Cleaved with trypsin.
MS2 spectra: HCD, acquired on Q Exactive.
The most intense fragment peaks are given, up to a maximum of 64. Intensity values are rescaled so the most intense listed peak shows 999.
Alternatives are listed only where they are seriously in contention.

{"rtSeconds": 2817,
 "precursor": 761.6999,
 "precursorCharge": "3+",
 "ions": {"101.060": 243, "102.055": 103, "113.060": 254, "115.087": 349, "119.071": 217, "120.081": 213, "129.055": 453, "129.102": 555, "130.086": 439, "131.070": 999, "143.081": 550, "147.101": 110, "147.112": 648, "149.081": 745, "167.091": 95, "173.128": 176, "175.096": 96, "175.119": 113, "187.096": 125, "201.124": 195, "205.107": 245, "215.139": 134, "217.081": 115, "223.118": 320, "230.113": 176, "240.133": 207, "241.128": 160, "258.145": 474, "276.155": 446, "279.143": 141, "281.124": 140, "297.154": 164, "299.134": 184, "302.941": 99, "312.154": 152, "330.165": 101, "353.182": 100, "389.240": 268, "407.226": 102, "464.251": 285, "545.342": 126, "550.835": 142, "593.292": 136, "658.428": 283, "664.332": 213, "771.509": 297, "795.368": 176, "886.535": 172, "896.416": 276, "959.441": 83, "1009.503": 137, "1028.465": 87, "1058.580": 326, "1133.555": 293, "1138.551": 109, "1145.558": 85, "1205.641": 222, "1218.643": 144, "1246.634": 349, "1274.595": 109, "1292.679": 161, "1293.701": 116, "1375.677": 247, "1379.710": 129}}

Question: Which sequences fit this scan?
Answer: LSVSGRDEN[Deamidated]SVELTMAEGPYK (confidence 95%)

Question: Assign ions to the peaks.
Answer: 102.055 immonium E, 129.102 y1-18, 130.086 y1-17, 147.112 y1, 173.128 a2, 201.124 b2, 297.154 y5^2+, 407.226 y3, 464.251 y4, 593.292 y5, 664.332 y6, 795.368 y7, 896.416 y8, 959.441 b9, 1009.503 y9, 1028.465 b10-18, 1138.551 y10, 1145.558 b11, 1274.595 b12

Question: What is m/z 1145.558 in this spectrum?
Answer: For m/z 1145.558, the assignment is b11: the first 11 residues (LSVSGRDENSV), charge 1+.

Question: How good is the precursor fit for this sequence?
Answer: The theoretical m/z is 761.6985, which gives an error of +1.9 ppm.